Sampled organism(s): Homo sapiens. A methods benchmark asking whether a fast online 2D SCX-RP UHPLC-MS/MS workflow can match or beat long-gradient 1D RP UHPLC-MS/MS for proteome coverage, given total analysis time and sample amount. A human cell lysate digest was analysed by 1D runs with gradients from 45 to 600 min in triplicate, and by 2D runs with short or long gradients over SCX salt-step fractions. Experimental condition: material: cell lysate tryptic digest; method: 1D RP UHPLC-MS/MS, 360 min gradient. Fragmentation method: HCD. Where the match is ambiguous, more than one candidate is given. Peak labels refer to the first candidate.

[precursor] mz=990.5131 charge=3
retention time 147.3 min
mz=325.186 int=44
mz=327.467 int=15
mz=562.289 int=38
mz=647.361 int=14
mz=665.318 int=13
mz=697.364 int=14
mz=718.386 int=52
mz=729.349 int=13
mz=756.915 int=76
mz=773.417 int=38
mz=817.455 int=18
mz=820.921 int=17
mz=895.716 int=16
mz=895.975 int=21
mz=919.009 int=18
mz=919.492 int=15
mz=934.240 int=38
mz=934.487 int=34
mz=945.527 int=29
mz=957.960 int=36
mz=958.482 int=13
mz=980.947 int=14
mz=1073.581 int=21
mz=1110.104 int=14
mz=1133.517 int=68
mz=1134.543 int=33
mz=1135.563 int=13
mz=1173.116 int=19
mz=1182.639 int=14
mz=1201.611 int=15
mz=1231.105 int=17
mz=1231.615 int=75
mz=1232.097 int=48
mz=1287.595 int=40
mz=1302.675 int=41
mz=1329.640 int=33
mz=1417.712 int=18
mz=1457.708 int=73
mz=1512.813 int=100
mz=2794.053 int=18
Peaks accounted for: 325.19 -> internal PVQ, 647.36 -> y5, 665.32 -> b12^2, 718.39 -> y6, 729.35 -> b7, 756.92 -> y13^2, 817.46 -> y7, 919.01 -> y16^2, 945.53 -> y8, 1073.58 -> y9, 1133.52 -> b10, 1302.68 -> y11, 1329.64 -> b12, 1457.71 -> b13, 1512.81 -> y13
Peptide: SKNPSTNFQEPVQPLTQQQVAQMQLK, 90%
Calculated mass: 2968.5077 Da; Precursor mass error: +3.3 ppm; Matched intensity: 49%; Cleavages seen: 10 of 25; Protein's organism: Homo sapiens